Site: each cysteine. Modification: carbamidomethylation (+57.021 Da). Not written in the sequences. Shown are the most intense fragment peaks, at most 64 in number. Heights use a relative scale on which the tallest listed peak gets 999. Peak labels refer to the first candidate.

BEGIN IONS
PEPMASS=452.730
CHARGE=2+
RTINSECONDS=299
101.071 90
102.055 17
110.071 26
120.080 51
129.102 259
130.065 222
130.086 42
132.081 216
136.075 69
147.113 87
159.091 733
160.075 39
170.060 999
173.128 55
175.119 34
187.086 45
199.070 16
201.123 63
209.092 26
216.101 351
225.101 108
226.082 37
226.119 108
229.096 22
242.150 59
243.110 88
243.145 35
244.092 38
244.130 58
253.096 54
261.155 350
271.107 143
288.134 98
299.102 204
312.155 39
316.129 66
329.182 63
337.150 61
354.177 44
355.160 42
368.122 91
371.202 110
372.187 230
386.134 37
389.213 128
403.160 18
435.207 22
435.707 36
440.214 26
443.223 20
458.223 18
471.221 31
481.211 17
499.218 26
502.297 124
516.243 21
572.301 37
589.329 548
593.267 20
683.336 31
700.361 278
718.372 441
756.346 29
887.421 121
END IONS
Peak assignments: immonium Q = 101.071, immonium E = 102.055, y1-H2O = 129.102, y1-NH3 = 130.086, y1 = 147.113, immonium W = 159.091, int. SL-CO = 173.128, int. SL = 201.123, int. LQ = 242.150, int. QN = 243.110, y2-H2O = 243.145, y2-NH3 = 244.130, y2 = 261.155, a2 = 288.134, b2 = 316.129, int. SLQ = 329.182, y3-H2O = 371.202, y3-NH3 = 372.187, y3 = 389.213, b3 = 403.160, int. SLQN = 443.223, int. ESLQ = 458.223, y4 = 502.297, b4 = 516.243, y5-NH3 = 572.301, y5 = 589.329, y6-H2O = 700.361, y6 = 718.372
Proposed peptide: WESLQNK [very high, 99%]
Mods: none | Monoisotopic mass: 903.4450 Da | Matched intensity: 54% | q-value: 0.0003 | Stretches of unproven order: none

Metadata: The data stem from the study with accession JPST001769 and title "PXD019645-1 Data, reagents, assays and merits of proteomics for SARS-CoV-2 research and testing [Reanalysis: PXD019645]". Proteins were cut into peptides with trypsin. The mass spectrometer was Orbitrap Fusion Lumos.